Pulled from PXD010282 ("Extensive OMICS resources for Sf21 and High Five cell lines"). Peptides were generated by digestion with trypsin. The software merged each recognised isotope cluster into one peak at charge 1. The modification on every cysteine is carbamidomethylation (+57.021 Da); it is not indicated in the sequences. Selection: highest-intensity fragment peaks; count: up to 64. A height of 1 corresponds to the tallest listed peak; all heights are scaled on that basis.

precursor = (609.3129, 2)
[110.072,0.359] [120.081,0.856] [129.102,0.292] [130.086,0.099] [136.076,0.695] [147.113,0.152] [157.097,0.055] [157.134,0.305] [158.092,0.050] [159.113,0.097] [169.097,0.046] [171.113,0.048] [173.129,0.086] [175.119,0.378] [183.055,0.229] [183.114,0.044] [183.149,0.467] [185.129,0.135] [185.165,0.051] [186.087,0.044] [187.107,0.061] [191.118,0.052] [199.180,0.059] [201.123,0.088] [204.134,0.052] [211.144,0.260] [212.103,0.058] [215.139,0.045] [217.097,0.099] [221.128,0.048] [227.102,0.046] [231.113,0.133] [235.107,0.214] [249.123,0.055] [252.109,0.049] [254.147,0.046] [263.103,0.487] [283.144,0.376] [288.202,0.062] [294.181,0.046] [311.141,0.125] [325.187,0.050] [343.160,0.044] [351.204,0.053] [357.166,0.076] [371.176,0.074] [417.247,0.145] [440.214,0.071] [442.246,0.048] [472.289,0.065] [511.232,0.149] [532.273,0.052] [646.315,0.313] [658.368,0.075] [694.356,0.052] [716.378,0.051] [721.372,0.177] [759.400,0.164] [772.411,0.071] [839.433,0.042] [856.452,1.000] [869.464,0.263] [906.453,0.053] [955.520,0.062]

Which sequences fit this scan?
FDVPINDIER
How sure: 99%

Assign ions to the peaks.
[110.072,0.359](n/a) [120.081,0.856](imm. F) [129.102,0.292](n/a) [130.086,0.099](n/a) [136.076,0.695](n/a) [147.113,0.152](n/a) [157.097,0.055](n/a) [157.134,0.305](n/a) [158.092,0.050](y1-NH3) [159.113,0.097](n/a) [169.097,0.046](n/a) [171.113,0.048](n/a) [173.129,0.086](n/a) [175.119,0.378](y1) [183.055,0.229](n/a) [183.114,0.044](n/a) [183.149,0.467](n/a) [185.129,0.135](n/a) [185.165,0.051](n/a) [186.087,0.044](n/a) [187.107,0.061](n/a) [191.118,0.052](n/a) [199.180,0.059](n/a) [201.123,0.088](n/a) [204.134,0.052](n/a) [211.144,0.260](n/a) [212.103,0.058](n/a) [215.139,0.045](n/a) [217.097,0.099](n/a) [221.128,0.048](n/a) [227.102,0.046](n/a) [231.113,0.133](n/a) [235.107,0.214](a2) [249.123,0.055](n/a) [252.109,0.049](n/a) [254.147,0.046](n/a) [263.103,0.487](b2) [283.144,0.376](n/a) [288.202,0.062](n/a) [294.181,0.046](n/a) [311.141,0.125](n/a) [325.187,0.050](internal PIN) [343.160,0.044](internal IND) [351.204,0.053](n/a) [357.166,0.076](n/a) [371.176,0.074](n/a) [417.247,0.145](y3) [440.214,0.071](internal PIND) [442.246,0.048](n/a) [472.289,0.065](n/a) [511.232,0.149](n/a) [532.273,0.052](y4) [646.315,0.313](y5) [658.368,0.075](n/a) [694.356,0.052](n/a) [716.378,0.051](n/a) [721.372,0.177](n/a) [759.400,0.164](y6) [772.411,0.071](n/a) [839.433,0.042](y7-NH3) [856.452,1.000](y7) [869.464,0.263](n/a) [906.453,0.053](n/a) [955.520,0.062](y8)

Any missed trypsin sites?
Missed cleavages: none.

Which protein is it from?
40S ribosomal protein S15Aa (LOC118267106, A0A2H1VY86, Spodoptera frugiperda), residues 79 to 88; it is shared, with other genes numbering 1.